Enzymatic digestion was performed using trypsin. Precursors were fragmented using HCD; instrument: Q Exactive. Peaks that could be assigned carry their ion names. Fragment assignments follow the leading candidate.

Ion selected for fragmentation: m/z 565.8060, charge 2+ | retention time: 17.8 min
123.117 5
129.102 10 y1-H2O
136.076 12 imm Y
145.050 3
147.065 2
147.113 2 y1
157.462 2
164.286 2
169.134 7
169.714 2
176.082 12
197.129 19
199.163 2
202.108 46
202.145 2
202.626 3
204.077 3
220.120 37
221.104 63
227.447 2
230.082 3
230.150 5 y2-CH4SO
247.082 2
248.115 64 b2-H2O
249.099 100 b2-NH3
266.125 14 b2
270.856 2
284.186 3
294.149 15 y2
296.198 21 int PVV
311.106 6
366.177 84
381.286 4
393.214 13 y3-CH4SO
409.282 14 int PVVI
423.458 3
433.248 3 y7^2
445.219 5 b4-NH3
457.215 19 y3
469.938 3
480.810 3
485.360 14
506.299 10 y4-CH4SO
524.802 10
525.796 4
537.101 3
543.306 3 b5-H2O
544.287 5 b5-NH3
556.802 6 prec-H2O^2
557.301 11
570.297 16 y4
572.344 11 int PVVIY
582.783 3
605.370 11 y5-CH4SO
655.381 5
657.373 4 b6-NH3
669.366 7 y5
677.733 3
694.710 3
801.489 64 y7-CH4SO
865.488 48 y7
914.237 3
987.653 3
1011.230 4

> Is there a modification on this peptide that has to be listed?
Yes, record oxidation on M8.

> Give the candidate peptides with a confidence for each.
QHPVVIYM[Oxidation]K, probability 99%

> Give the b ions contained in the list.
b2.

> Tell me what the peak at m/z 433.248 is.
m/z 433.248 corresponds to y7^2, i.e. the last 7 residues (PVVIYMK), charge 2+.

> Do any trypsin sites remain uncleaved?
None.

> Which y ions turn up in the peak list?
y1, y2, y3, y4, y5 and y7.